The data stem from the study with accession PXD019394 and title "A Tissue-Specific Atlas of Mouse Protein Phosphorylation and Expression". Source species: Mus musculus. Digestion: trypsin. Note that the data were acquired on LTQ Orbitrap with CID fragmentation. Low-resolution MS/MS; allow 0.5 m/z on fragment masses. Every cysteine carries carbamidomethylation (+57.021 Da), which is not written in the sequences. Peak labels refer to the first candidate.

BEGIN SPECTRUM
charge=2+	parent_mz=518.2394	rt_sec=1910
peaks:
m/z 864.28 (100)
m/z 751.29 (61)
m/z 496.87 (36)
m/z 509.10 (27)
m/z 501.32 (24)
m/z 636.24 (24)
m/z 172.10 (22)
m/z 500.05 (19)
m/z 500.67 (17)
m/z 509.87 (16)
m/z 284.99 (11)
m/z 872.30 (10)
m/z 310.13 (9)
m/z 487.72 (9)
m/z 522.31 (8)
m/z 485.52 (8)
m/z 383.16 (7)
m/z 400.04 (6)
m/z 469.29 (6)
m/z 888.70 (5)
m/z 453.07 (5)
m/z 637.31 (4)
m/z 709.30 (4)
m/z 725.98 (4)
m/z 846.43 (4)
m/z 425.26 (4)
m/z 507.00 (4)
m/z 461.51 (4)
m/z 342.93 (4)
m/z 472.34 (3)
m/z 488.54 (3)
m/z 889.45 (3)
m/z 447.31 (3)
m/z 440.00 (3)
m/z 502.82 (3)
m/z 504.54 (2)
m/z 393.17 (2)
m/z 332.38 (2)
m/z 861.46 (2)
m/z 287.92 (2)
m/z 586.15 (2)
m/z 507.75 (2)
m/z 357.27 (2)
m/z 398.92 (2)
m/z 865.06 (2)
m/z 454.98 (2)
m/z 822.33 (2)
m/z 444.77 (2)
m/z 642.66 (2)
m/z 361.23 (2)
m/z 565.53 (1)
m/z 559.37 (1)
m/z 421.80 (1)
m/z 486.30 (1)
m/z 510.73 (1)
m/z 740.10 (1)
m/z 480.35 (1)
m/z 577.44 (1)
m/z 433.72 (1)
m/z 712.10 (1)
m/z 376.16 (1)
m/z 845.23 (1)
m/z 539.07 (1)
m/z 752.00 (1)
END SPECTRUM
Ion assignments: {"y7": 864.28, "y6": 751.29, "precursor-H2O(2+)": 509.10, "y5": 636.24, "b1": 172.10, "b2": 284.99, "b7-NH3": 872.30, "y2": 310.13, "y4": 522.31, "b3-NH3": 383.16, "b3": 400.04, "y5 isotope": 637.31, "b6-NH3": 709.30, "y7-H2O": 846.43, "y3": 425.26}
Best match: [Carbamyl]-QIDNPDYK
Confidence: 80%
Also possible: something else (20%)
Neutral mass: 1034.464 Da